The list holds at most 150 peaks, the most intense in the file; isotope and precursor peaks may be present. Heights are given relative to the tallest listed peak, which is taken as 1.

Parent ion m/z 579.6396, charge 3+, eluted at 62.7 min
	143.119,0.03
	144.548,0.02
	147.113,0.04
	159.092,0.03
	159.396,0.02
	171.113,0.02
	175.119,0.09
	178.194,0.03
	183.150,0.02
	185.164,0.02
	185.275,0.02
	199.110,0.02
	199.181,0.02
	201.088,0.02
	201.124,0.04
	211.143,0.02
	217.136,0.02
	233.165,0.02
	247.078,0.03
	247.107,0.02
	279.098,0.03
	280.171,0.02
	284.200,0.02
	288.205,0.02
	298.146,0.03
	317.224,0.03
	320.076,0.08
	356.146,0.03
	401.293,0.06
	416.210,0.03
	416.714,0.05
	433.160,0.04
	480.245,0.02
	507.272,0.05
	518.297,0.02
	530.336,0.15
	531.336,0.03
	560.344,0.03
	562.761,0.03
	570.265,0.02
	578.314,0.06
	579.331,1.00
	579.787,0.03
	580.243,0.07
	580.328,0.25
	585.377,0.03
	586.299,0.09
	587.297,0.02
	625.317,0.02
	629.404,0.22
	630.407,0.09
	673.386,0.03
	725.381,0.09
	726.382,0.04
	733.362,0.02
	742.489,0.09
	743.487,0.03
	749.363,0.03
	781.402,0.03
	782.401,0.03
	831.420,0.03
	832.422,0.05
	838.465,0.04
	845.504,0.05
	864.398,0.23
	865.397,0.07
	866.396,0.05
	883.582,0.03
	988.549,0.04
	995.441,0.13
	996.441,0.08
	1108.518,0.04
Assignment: NRDTVYDMLVEILR (confidence 99%)
Formula: C75H125N21O24S; Calculated mass: 1735.8927 Da; Precursor error: +2.5 ppm; Bond coverage: 9 of 13; Protein: Unconventional myosin-Vc (MYO5C, Q9NQX4); Residues: 566-579; Species: Homo sapiens; Order not shown by the fragments: N1-V5
Marked peaks:
175.119	y1
201.124	int(TV)
247.078	int(DM)
279.098	int(YD)
288.205	y2
401.293	y3
530.336	y4
531.336	y4 M+1
586.299	b5
587.297	b5 M+1
629.404	y5
630.407	y5 M+1
725.381	y12-NH3^2
742.489	y6
743.487	y6 M+1
749.363	b6
864.398	b7
865.397	b7 M+1
866.396	b7 M+2
988.549	y8
995.441	b8
996.441	b8 M+1
1108.518	b9

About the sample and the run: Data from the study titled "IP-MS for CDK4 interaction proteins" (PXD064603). The specimen is from Homo sapiens. Flag immunoprecipitation-mass spectrometry was used to find proteins that interact with CDK4, seeking deubiquitinases that control CDK4 stability. HEK-293T cells were transfected with Flag-tagged CDK4 or an empty Flag vector and the anti-Flag pull-downs were compared. The peptides come from proteins digested with trypsin. Run on Orbitrap Fusion Lumos, fragmented with HCD.